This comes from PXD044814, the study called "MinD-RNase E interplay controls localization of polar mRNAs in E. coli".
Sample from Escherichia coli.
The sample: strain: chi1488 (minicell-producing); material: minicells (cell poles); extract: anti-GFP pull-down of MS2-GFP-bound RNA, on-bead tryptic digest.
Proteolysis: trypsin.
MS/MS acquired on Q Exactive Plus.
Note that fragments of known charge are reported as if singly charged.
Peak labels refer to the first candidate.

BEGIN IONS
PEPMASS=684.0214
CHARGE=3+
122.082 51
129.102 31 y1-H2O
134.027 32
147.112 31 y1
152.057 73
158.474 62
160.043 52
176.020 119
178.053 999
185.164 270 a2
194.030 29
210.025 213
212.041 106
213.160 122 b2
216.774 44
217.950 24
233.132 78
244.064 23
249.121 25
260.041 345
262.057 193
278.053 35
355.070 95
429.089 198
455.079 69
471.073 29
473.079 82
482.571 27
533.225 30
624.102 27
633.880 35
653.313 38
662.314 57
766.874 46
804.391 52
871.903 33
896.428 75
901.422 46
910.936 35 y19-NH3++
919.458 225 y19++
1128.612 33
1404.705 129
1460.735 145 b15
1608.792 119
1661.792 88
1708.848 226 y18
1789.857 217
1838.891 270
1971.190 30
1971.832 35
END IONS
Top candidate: VIETFGASEGGNKGIDIAGSK [90%]
Formula: C88H144N24O32 | Monoisotopic mass: 2049.0378 Da | Error: +2.2 ppm | Backbone bonds with an ion: 4 of 20 | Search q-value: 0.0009 | Protein match: Murein hydrolase activator NlpD (nlpD, P0ADA3) | Protein's organism: Escherichia coli | Stretches of unproven order: V1-I2, T4-I15, D16-S20